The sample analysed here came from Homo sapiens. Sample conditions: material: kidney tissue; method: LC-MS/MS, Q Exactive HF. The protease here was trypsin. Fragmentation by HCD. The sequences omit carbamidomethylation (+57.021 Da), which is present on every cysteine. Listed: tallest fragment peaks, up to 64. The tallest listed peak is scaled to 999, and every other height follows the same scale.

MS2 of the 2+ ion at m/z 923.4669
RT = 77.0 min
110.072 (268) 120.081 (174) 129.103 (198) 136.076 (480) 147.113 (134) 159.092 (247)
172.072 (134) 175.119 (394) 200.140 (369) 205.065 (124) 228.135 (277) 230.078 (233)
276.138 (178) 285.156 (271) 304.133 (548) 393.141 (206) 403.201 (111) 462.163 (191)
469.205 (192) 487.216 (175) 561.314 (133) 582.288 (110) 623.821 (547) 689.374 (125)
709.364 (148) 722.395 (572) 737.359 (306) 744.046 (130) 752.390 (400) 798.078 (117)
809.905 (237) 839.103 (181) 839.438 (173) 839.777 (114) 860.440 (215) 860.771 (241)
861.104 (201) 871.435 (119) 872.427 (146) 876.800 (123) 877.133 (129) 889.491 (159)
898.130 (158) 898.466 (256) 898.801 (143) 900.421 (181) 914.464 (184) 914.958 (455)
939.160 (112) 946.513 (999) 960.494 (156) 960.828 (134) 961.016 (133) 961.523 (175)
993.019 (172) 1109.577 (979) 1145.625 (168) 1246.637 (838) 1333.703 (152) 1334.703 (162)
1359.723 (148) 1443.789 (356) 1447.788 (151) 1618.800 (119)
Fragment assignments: 175.119 is y1 | 561.314 is y4 | 689.374 is y5 | 889.491 is y7 | 946.513 is y8 | 1109.577 is y9 | 1246.637 is y10 | 623.821 is y10^2+ | 1359.723 is y11 | 752.390 is y13^2+ | 1618.800 is y14 | 809.905 is y14^2+ | 228.135 is b2 | 487.216 is b5 | 737.359 is b7 | 900.421 is b8 | 469.205 is b5-18 | 582.288 is b6-18 | 200.140 is a2 | 709.364 is a7 | 872.427 is a8 | 914.464 is precursor-18^2+ | 914.958 is precursor-17^2+ | 110.072 is immonium H | 136.076 is immonium Y | 159.092 is immonium W
Peptide call: NLDGSIHYGSLQSWLR
How sure: high
Also possible: -
Mods: none
Molecular formula: C82H124N24O25
Precursor mass error: +1.2 ppm
Intensity explained: 54%
Bonds covered: 10 of 15
Source protein: Unconventional myosin-IXa (MYO9A, B2RTY4)
Species: Homo sapiens
Measured neutral mass: 1844.919 Da